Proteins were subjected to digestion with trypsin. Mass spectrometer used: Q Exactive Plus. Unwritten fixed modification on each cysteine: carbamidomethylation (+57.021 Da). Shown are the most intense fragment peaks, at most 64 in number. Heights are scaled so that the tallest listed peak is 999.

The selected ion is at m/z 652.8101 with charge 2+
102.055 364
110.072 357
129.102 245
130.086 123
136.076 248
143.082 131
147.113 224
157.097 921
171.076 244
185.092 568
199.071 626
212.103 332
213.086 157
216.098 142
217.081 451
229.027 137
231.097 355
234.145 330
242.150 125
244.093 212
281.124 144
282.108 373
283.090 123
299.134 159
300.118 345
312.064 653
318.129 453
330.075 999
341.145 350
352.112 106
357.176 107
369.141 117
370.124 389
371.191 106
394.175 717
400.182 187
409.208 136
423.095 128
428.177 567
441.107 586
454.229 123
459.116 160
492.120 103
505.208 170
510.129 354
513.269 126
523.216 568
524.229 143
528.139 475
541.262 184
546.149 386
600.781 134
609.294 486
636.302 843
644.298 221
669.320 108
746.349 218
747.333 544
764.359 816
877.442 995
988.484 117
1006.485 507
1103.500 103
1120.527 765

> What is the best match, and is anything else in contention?
SPNELQLECSK (confidence 0.99)

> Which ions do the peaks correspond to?
m/z 877.442: y7
m/z 157.097: a2
m/z 636.302: y5
m/z 764.359: y6
m/z 1120.527: y9
m/z 394.175: y3
m/z 185.092: b2
m/z 523.216: y4
m/z 428.177: b4
m/z 747.333: y6-NH3
m/z 1006.485: y8
m/z 609.294: y10^2+
m/z 282.108: b3-NH3
m/z 102.055: imm E
m/z 341.145: internal PNE
m/z 212.103: internal PN
m/z 234.145: y2
m/z 129.102: y1-H2O
m/z 147.113: y1
m/z 644.298: p-NH3^2+
m/z 746.349: y6-H2O
m/z 244.093: internal NE
m/z 400.182: a4
m/z 541.262: b5
m/z 505.208: y4-H2O
m/z 299.134: b3
m/z 281.124: b3-H2O
m/z 216.098: internal NE-CO
m/z 600.781: y10-NH3^2+
m/z 513.269: a5
m/z 242.150: internal LQ
m/z 130.086: y1-NH3
m/z 454.229: internal PNEL
m/z 988.484: y8-H2O
m/z 669.320: b6
m/z 357.176: internal NEL
m/z 371.191: internal ELQ
m/z 1103.500: y9-NH3

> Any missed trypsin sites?
There are none.

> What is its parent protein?
General odorant-binding protein 45 (Obp45, Q16S34), residues 31 to 41; the same sequence is also encoded elsewhere (other genes: 2).

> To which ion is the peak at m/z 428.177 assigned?
Ion: b4. m/z: 428.177. Corresponds to the first 4 residues (SPNE), charge 1+.

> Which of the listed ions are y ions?
y1, y2, y3, y4, y5, y6, y7, y8, y9 and y10.